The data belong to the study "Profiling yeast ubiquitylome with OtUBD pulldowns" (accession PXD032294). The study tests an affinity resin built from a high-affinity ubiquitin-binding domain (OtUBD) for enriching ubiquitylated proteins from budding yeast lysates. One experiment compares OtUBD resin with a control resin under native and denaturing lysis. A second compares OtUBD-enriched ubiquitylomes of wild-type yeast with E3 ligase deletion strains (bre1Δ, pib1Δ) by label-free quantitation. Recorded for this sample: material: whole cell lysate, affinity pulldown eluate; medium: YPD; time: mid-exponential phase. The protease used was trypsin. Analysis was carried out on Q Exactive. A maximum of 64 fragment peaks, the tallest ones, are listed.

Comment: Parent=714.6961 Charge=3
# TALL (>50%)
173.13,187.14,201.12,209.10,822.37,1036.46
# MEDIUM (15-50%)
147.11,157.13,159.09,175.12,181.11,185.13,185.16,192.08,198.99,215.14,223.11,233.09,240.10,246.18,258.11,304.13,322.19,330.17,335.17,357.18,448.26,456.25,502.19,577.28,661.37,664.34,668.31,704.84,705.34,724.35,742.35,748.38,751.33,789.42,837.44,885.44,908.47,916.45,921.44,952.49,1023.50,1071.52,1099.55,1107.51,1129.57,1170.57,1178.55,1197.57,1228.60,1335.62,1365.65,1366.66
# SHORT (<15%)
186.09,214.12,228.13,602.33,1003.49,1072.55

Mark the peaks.
147.11 [y1]; 159.09 [imm W]; 173.13 [y3++]; 181.11 [a2]; 209.10 [b2]; 246.18 [y2]; 322.19 [b3]; 357.18 [int. LEN]; 456.25 [int. LENV]; 664.34 [b6]; 748.38 [y7]; 885.44 [y8]; 1071.52 [y9]; 1365.65 [y11]; 1366.66 [y11 iso1]

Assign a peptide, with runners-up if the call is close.
AHLENVIFFWHNDSSVVK
ID confidence: almost certain, 99%
Likely co-fragmented peptide: YSAADVAC(mmts)WGALR [z=2] - 175.12 [y1]; 751.33 [y6]; 822.37 [y7]; 921.44 [y8]; 1036.46 [y9]; 1107.51 [y10]; 1178.55 [y11]